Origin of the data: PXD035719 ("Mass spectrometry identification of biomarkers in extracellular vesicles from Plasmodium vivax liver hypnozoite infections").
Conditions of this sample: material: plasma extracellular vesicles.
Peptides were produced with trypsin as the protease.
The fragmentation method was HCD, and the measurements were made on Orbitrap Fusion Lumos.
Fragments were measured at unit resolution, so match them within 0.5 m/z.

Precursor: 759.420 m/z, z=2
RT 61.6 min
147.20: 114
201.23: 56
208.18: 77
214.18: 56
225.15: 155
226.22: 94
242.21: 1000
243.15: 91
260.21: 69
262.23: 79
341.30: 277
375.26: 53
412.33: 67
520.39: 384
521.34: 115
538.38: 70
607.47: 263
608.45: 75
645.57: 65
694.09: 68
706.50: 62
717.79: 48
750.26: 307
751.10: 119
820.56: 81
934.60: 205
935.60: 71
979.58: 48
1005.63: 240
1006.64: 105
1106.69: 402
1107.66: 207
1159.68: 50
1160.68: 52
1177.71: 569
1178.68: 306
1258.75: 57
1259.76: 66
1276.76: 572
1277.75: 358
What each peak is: 242.21 [b2], 1276.76 [y12], 1177.71 [y11], 1106.69 [y10], 520.39 [y4], 1277.75 [y12 M+1], 750.26 [parent-18(2+)], 1178.68 [y11 M+1], 341.30 [b3], 607.47 [y5], 1005.63 [y9], 1107.66 [y10 M+1], 934.60 [y8], 225.15 [b2-17], 521.34 [y4 M+1], 147.20 [y1], 1006.64 [y9 M+1], 820.56 [y7], 608.45 [y5 M+1], 935.60 [y8 M+1], 260.21 [y2], 694.09 [y13-18(2+)], 412.33 [b4], 1259.76 [y12-17], 706.50 [y6], 214.18 [a2], 1160.68 [y11-17], 1159.68 [y11-18]
Interpretation: LQVATANNVSPYIK - confident
Formula: C68H112N18O21
Calculated monoisotopic mass: 1516.8249 Da
Precursor neutral mass: 1516.825 Da